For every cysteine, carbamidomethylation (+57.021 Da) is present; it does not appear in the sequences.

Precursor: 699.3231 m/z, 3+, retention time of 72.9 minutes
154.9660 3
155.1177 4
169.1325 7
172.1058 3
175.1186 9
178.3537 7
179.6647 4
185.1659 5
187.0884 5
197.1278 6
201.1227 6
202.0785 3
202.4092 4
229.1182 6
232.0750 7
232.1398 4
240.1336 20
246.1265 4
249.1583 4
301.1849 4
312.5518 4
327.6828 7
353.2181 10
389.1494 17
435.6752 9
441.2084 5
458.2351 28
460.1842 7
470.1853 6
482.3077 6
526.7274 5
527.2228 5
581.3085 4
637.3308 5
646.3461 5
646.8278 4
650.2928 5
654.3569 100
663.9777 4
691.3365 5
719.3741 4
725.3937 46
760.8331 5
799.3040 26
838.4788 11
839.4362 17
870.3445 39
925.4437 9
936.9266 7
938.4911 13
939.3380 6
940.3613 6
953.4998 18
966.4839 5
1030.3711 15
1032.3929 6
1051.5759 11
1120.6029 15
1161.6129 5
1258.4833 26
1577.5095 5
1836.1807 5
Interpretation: (+43.01)-HEMSGDVACLDIAPVPEGR (70%); alternatively something else (30%)
Peak labels: 175.12 -> y1; 232.14 -> y2; 458.24 -> y4; 654.36 -> y6; 327.68 -> y6 2+; 725.39 -> y7; 838.48 -> y8; 953.50 -> y9; 799.30 -> b7; 870.34 -> b8; 435.68 -> b8 2+; 1030.37 -> b9; 1258.48 -> b11; 441.21 -> y4-NH3; 637.33 -> y6-NH3; 169.13 -> internal PV-CO; 197.13 -> internal PV; 201.12 -> internal LD-CO; 229.12 -> internal LD; 232.08 -> internal AC; 389.15 -> internal CLD; 460.18 -> internal ACLD

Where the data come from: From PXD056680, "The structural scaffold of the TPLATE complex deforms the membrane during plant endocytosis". This one is from Arabidopsis thaliana. Proteolysis was carried out with trypsin.